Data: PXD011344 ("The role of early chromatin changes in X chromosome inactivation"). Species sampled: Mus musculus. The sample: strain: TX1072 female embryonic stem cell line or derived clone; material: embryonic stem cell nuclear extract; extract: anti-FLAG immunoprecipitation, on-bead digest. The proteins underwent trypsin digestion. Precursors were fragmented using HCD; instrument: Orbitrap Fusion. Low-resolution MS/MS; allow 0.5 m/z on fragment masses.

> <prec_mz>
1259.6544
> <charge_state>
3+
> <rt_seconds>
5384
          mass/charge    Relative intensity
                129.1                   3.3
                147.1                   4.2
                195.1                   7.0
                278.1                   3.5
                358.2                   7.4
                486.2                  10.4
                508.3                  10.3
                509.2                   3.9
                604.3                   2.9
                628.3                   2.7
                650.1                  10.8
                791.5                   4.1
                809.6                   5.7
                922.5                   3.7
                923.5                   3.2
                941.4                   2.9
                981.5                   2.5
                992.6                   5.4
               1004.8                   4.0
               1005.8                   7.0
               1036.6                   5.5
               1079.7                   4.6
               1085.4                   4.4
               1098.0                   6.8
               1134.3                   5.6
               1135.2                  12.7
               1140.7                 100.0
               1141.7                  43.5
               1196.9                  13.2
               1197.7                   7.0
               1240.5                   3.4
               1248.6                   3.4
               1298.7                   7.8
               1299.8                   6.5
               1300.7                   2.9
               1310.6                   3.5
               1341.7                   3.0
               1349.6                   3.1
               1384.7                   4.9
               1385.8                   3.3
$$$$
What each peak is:
| m/z | ion |
|---|---|
| 129.1 | y1-H2O |
| 147.1 | y1 |
| 195.1 | b2 |
| 358.2 | b3 |
| 486.2 | b4 |
| 508.3 | y4 |
| 509.2 | y4 isotope |
| 604.3 | y5-NH3 |
| 650.1 | y11^2 |
| 791.5 | b7-H2O |
| 809.6 | b7 |
| 922.5 | b8 |
| 1140.7 | y31^3 |
| 1196.9 | y22^2 |
| 1298.7 | y11 |
| 1299.8 | y11 isotope |
| 1384.7 | b12 |
| 1385.8 | b12 isotope |
Sequence: GHYQPLLLLYADPQGTPVSAQDLPPHAQFLPYTK with an M+1 precursor (confidence 85%)
Monoisotopic mass: 3774.9410 Da | Explained intensity: 60% | Bonds covered: 9 of 33 | Organism: Mus musculus | Order taken from the database: G1-H2, P5-L7, L9-D12, P13-L23, P24-L30, P31-T33